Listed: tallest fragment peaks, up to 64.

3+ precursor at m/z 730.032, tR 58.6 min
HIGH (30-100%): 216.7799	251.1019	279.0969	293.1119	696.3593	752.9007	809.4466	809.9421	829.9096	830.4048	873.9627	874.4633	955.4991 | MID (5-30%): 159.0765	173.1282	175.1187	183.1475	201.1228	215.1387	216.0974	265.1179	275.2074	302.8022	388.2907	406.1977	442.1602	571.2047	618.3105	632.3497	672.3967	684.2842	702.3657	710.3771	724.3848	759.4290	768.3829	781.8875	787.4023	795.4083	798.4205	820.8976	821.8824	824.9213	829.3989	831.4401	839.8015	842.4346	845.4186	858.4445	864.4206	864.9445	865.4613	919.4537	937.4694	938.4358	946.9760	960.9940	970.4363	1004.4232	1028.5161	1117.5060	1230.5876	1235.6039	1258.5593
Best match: DYYEILGVSRSASDEDLKK (0.99)
Matched intensity: 58%
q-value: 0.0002
From protein: DnaJ homolog subfamily B member 12 (Dnajb12, Q9QYI4)
Residues: 111-129
Protein's organism: Mus musculus
Order not shown by the fragments: D1-Y2, G7-V8, S9-D16
Peak labels: y2 275.2074; y3 388.2907; y11++ 618.3105; y13++ 696.3593; y14++ 752.9007; y15++ 809.4466; y16++ 873.9627; y17++ 955.4991; b2 279.0969; b3 442.1602; b4 571.2047; b5 684.2842; y16-NH3++ 865.4613; y17-NH3++ 946.9760; y18-NH3++ 1028.5161; a2 251.1019; int SA 159.0765; int YE-CO 265.1179; int YE 293.1119; int YEI 406.1977; y15++ 13C 809.9421; y16++ 13C 874.4633

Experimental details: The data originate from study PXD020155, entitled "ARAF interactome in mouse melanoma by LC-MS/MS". Organism of origin: Mus musculus. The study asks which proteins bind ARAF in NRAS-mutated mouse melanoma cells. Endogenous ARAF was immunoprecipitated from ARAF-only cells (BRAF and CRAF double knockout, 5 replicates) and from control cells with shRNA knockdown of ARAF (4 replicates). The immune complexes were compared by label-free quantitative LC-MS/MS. Peptides were produced with trypsin as the protease. Acquisition: HCD on Q Exactive HF-X.